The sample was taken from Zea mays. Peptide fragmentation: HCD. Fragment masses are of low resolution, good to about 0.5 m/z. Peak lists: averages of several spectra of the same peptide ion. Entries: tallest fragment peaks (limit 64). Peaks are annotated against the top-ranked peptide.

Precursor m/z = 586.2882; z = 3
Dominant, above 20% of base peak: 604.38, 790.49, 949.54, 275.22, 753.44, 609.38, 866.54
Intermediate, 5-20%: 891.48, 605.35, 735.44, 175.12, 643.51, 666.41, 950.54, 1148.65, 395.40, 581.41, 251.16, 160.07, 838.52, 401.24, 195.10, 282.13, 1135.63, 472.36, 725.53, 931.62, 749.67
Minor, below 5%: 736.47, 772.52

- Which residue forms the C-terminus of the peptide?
  Lysine, i.e. K.

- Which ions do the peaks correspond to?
  - 275.22: y3
- 472.36: b5
- 581.41: a6
- 604.38: y6
- 605.35: y6 isotope
- 609.38: b6
- 643.51: y12 2+
- 666.41: b7
- 735.44: b8-H2O
- 736.47: b8-H2O isotope
- 749.67: y14 2+
- 753.44: b8
- 772.52: y7-H2O
- 790.49: y7
- 838.52: a9
- 866.54: b9
- 891.48: y8
- 949.54: b10-H2O
- 950.54: b10-H2O isotope
- 1135.63: b11-H2O
- 1148.65: y11

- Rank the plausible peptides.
  SGDVLHGSLTWVDDAGK (almost certain)

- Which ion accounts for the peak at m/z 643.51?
  It is y12 2+ at m/z 643.51: the last 12 residues (HGSLTWVDDAGK), charge 2+.